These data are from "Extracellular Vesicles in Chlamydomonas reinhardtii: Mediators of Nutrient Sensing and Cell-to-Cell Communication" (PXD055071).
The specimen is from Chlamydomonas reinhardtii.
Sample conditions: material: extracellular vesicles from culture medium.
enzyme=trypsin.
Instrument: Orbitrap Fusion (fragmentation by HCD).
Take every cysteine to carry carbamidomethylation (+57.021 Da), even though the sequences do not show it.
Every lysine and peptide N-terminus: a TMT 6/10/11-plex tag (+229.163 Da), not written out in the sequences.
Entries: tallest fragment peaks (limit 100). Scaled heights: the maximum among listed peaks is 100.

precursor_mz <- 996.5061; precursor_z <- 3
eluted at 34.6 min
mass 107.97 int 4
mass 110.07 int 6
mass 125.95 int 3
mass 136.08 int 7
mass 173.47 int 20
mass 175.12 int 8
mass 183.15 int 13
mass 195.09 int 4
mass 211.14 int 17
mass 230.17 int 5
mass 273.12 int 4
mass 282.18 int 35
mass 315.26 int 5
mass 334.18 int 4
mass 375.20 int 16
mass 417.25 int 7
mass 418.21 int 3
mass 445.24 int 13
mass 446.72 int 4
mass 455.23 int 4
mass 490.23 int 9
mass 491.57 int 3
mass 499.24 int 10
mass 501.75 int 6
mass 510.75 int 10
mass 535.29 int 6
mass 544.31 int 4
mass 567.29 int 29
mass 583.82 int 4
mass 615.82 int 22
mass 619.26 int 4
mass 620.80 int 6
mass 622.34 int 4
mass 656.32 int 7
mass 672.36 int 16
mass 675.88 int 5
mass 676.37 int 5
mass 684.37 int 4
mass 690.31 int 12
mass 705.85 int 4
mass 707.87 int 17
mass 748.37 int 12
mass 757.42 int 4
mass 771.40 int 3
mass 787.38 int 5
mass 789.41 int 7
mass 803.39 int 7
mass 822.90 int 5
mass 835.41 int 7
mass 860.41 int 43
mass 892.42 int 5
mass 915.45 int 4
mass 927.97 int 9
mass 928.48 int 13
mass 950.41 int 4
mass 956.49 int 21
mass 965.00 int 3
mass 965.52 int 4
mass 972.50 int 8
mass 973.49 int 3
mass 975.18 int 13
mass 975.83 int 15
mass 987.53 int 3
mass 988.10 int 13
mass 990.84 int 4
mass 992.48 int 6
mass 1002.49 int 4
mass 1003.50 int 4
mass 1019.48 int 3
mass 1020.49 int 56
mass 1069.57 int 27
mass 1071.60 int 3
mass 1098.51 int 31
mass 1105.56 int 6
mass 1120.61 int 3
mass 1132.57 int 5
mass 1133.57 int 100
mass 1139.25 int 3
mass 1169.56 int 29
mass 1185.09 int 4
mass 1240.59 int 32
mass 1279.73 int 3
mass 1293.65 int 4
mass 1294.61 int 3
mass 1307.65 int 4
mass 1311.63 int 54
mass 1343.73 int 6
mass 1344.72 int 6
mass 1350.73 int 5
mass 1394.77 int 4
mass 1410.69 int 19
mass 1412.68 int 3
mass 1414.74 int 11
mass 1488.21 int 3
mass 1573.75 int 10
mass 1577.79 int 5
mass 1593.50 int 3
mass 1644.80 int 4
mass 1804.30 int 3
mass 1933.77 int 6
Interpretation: IM[+15.9949]EESGQLPLAYVAAATHGLAEDAER - 99%
Modified residues: oxidation on M2
Calculated monoisotopic mass: 2986.4909 Da
Share of listed intensity explained: 66%
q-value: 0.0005
Species: Chlamydomonas reinhardtii
Neutral mass: 2986.496 Da
Order taken from the database: I1-E3, P9-L10, A24-E25
Annotation: y(1) (175.12) | y(3) (375.20) | y(4) (490.23) | y(5) (619.26) | y(6) (690.31) | y(7) (803.39) | y(8) (860.41) | y(9)^2 (499.24) | y(10) (1098.51) | y(11) (1169.56) | y(12) (1240.59) | y(12)^2 (620.80) | y(13) (1311.63) | y(13)^2 (656.32) | y(14) (1410.69) | y(14)^2 (705.85) | y(15) (1573.75) | y(15)^2 (787.38) | y(16) (1644.80) | y(16)^2 (822.90) | y(18)^2 (927.97) | y(23)^2 (1185.09) | b(4) (748.37) | b(5) (835.41) | b(6) (892.42) | b(7) (1020.49) | b(8) (1133.57) | b(11) (1414.74) | b(12) (1577.79) | y(13)-NH3 (1294.61) | b(4)-CH4SO (684.37) | b(7)-CH4SO (956.49) | b(8)-CH4SO (1069.57) | a(1) (315.26) | p-NH3^3 (990.84) | internal-LP-CO (183.15) | internal-HG (195.09) | internal-LP (211.14) | internal-SGQ (273.12) | internal-PLA (282.18) | internal-AYV (334.18) | internal-PLAY (445.24) | internal-PLAYV (544.31) | Imm-H (110.07) | Imm-Y (136.08) | tag ion (230.17)